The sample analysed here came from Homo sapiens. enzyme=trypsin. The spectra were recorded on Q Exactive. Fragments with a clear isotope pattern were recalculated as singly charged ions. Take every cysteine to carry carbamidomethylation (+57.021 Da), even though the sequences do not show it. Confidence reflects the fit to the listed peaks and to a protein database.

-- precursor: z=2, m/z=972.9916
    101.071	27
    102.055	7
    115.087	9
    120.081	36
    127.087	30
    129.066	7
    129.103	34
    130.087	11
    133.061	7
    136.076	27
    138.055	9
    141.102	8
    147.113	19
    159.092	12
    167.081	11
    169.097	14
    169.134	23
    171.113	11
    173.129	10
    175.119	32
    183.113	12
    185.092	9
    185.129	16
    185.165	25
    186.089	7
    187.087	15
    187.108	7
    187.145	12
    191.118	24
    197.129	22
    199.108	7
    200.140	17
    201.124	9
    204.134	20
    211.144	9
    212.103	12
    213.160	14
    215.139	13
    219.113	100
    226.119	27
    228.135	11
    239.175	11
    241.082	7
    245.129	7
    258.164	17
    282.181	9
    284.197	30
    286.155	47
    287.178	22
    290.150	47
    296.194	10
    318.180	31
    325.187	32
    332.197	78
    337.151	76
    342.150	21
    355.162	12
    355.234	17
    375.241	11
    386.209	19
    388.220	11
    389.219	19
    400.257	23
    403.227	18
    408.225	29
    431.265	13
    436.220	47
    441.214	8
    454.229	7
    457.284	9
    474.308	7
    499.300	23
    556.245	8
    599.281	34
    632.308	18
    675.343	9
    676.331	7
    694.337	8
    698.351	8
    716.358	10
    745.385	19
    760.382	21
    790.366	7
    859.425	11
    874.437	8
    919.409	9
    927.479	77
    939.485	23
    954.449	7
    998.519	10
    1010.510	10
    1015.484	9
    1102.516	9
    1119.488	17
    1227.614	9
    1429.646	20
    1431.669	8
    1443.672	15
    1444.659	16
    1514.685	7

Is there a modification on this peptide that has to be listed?
No modifications to list.

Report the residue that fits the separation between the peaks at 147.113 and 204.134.
A residue mass of 57.021, that of glycine (G), matches the observed gap of 57.021.

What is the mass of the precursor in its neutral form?
Multiplying (m/z − 1.00728) by 2 gives a neutral mass of 1943.969 Da.

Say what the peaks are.
147.113 y1 | 204.134 y2 | 318.180 y3 | 675.343 y7 | 790.366 y8 | 919.409 y9 | 1119.488 y11 | 1443.672 y14 | 219.113 b2 | 332.197 b3 | 431.265 b4 | 129.103 y1-H2O | 130.087 y1-NH3 | 187.108 y2-NH3 | 191.118 a2 | 284.197 internal-ALV | 325.187 internal-PVQ | 355.234 internal-ALVA | 101.071 immonium Q | 102.055 immonium E | 120.081 immonium F

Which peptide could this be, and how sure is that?
FALVAPVQAEEDSGNVNGK
Certainty: good

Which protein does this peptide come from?
Histone-lysine N-methyltransferase NSD2 (NSD2, O96028), residues 506 to 524.

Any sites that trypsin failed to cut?
None.